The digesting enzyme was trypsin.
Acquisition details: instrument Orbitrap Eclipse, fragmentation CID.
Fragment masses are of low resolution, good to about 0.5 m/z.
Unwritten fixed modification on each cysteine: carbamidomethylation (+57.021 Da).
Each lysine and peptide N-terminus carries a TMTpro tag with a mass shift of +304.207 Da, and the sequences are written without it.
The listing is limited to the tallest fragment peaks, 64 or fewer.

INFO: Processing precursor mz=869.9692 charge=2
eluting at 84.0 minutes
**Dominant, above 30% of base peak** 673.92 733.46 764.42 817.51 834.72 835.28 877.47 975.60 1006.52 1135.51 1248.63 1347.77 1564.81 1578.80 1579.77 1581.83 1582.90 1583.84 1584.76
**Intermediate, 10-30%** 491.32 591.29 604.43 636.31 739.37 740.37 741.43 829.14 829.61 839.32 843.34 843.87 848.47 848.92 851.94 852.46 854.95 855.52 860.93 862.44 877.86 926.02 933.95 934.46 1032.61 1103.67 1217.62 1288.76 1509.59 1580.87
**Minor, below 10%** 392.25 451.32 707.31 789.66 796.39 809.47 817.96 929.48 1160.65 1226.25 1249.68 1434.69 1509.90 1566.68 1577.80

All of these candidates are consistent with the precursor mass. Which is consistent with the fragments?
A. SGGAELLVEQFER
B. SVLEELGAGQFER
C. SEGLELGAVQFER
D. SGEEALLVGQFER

Option B.

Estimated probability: 0.99
Fragment annotation:
451.32	y3
636.31	y5
707.31	y6
764.42	y7
877.47	y8
1006.52	y9
1135.51	y10
1248.63	y11
1347.77	y12
392.25	b1
491.32	b2
604.43	b3
733.46	b4
862.44	b5
975.60	b6
1032.61	b7
1103.67	b8
1160.65	b9
1288.76	b10
1564.81	b12
860.93	precursor-H2O 2+
1249.68	y11 13C